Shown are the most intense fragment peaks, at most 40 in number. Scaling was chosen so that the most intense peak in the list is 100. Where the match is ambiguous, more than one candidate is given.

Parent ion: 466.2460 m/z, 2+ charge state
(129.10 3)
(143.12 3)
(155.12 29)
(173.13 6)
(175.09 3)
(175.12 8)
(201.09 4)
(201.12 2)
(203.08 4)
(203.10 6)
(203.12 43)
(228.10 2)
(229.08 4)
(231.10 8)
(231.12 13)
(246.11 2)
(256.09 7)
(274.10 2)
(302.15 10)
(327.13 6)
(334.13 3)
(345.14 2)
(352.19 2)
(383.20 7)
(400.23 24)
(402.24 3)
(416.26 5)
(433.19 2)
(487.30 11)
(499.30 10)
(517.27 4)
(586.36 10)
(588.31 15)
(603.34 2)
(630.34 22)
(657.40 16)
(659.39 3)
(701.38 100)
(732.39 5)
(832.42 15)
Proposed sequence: VMAMVPQR [0.99]
Elemental formula: C39H70N12O10S2 | Monoisotopic mass: 930.4779 Da | Precursor mass error: -0.5 ppm
Labelled peaks: 175.09 [int. MA-28], 175.12 [y(1)], 203.08 [int. MA], 203.12 [a(2)], 231.12 [b(2)], 302.15 [b(3)], 334.13 [int. MAM], 383.20 [y(3)-17], 400.23 [y(3)], 433.19 [b(4)], 499.30 [y(4)], 630.34 [y(5)], 701.38 [y(6)], 832.42 [y(7)]

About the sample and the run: Sample organism: Scophthalmus maximus. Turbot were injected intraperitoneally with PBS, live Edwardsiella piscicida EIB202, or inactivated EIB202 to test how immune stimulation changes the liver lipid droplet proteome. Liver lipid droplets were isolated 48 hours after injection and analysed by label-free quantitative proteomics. Protein digestion was performed with trypsin. MS/MS on Q Exactive HF, fragmentation by HCD.